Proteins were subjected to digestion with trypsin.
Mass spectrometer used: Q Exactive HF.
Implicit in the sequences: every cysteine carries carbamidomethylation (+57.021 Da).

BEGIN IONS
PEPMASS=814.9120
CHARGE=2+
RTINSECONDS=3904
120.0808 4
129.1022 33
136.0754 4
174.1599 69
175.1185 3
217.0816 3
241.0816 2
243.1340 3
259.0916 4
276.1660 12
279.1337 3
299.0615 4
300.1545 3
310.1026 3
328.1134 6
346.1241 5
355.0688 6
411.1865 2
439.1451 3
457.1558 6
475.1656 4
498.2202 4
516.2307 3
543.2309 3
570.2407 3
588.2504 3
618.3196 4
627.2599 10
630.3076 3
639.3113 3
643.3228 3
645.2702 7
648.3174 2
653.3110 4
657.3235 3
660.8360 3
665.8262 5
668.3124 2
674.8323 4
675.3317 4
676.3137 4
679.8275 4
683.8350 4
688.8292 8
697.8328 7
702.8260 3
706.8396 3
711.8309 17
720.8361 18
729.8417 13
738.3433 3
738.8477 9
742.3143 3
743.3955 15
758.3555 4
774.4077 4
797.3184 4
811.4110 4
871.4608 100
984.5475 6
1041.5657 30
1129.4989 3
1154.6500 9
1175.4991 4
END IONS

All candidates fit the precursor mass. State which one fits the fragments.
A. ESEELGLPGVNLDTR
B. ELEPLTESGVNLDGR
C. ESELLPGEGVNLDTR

A, that is, ESEELGLPGVNLDTR. How many b and y ions does each candidate match? 14 for A, 2 for B and 6 for C.

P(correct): 99%
Fragment ions:
ion	m/z
y1	175.1185
b2	217.0816
internal-EE-H2O	241.0816
internal-EL	243.1340
internal-EE	259.0916
y2	276.1660
internal-ELG	300.1545
b3-H2O	328.1134
b3	346.1241
b4-H2O	457.1558
b4	475.1656
b5-H2O	570.2407
b5	588.2504
y5	618.3196
b6-H2O	627.2599
b6	645.2702
b7	758.3555
y7	774.4077
y8	871.4608
y9	984.5475
y10	1041.5657
y11	1154.6500